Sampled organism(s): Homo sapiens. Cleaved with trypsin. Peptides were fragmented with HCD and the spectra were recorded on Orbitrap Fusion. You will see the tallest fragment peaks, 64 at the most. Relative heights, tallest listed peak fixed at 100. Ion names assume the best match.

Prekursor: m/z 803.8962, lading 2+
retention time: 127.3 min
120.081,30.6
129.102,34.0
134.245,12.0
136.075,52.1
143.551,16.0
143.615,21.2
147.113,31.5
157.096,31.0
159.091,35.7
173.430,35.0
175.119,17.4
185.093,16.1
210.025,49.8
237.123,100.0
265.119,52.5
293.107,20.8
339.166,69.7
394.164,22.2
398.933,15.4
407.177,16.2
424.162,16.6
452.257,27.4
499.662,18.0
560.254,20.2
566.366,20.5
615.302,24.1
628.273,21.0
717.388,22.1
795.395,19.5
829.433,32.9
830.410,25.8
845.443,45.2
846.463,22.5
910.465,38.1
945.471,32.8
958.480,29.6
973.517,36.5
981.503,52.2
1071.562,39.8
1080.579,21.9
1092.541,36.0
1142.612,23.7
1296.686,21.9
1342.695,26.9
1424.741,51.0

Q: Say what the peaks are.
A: y5 (615.302), y7 (829.433), y8 (958.480), y9 (1071.562), y10 (1142.612), y12 (1342.695), b2 (265.119), b3 (394.164), a2 (237.123), precursor-NH3 2+ (795.395), Y immonium (136.075)

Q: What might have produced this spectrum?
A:
  TYEAALETIQNMSK[+8.0142]: 0.99

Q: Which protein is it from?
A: 26S proteasome non-ATPase regulatory subunit 11 (PSMD11, O00231), residues 396 to 409.

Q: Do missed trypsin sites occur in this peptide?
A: Zero missed sites.

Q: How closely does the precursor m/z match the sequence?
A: From the calculated m/z, 803.8973, an error of -1.3 ppm follows.

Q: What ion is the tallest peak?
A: m/z 237.123 is assigned as a2, that is, the first 2 residues (TY), charge 1+, minus CO.